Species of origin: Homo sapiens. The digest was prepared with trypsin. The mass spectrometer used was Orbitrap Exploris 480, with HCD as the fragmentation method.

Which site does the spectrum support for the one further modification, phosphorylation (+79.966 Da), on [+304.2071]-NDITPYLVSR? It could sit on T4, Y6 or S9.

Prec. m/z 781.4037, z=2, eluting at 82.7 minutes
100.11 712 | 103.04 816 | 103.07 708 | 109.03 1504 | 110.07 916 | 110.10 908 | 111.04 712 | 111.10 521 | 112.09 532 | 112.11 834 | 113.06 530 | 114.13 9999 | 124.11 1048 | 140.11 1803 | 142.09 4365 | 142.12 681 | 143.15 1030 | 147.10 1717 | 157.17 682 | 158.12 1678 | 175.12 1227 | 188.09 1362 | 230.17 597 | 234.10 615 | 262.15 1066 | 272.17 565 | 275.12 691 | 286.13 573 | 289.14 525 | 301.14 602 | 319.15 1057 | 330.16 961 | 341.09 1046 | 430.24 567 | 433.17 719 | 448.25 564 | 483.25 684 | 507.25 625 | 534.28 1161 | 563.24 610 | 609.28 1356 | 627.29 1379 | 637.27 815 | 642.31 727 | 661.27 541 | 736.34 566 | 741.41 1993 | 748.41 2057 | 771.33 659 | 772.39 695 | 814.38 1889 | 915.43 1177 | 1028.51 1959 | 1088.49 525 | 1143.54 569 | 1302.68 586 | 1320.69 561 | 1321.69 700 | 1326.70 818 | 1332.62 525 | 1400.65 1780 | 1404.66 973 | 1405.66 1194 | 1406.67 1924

Site = Y6; peptide = [+304.2071]-NDITPY[+79.9663]LVSR. b4 at 748.41 and y6 at 814.38 can be explained by Y6 but not by T4. The observation of y2 at 262.15 and b6 at 1088.49 is consistent with Y6 and inconsistent with S9.

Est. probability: 0.99
Explained peaks: 748.41: b4; 1028.51: y8; 814.38: y6; 175.12: y1; 915.43: y7; 534.28: b2; 262.15: y2; 772.39: p-H2O²⁺; 1143.54: y9; 112.09: imm. R-NH3; 1088.49: b6